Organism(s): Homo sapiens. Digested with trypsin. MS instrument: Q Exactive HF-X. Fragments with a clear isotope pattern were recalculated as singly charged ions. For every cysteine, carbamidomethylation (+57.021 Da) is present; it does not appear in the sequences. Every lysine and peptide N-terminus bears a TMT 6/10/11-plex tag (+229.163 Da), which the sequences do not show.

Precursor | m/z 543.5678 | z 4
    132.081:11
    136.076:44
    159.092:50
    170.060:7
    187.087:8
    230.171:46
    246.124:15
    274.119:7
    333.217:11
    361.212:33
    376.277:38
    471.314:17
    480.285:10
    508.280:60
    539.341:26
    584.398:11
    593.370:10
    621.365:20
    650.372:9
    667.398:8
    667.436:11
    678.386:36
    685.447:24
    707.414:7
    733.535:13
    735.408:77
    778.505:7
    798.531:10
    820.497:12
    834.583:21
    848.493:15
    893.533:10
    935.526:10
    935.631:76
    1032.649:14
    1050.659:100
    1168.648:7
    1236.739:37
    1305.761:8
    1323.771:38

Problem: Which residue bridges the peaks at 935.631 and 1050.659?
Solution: Observed difference: 115.028. Matching residue: aspartate (D). Residue mass: 115.027.

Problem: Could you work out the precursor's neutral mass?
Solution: It comes to 2170.242 Da, via (m/z − 1.00728) × 4.

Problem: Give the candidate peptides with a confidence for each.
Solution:
1) MFIGGLSWDTTKK: very strong, 99%

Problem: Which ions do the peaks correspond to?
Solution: 159.092 = imm. W, 230.171 = whole tag, 246.124 = internal SW-CO, 274.119 = internal SW, 333.217 = a_1, 361.212 = b_1, 376.277 = y_1, 480.285 = a_2, 508.280 = b_2, 593.370 = a_3, 621.365 = b_3, 678.386 = b_4, 707.414 = a_5, 733.535 = y_2, 735.408 = b_5, 820.497 = a_6, 834.583 = y_3, 848.493 = b_6, 935.526 = b_7, 935.631 = y_4, 1032.649 = y_5-H2O, 1050.659 = y_5, 1236.739 = y_6, 1305.761 = y_7-H2O, 1323.771 = y_7

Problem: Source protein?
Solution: Heterogeneous nuclear ribonucleoprotein D0 (HNRNPD, Q14103), residues 99 to 111.

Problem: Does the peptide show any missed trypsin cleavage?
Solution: The chain stayed uncut after K12, which makes 1.

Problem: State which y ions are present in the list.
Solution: y1, y2, y3, y4, y5, y6 and y7.

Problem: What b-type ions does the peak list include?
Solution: b1, b2, b3, b4, b5, b6 and b7.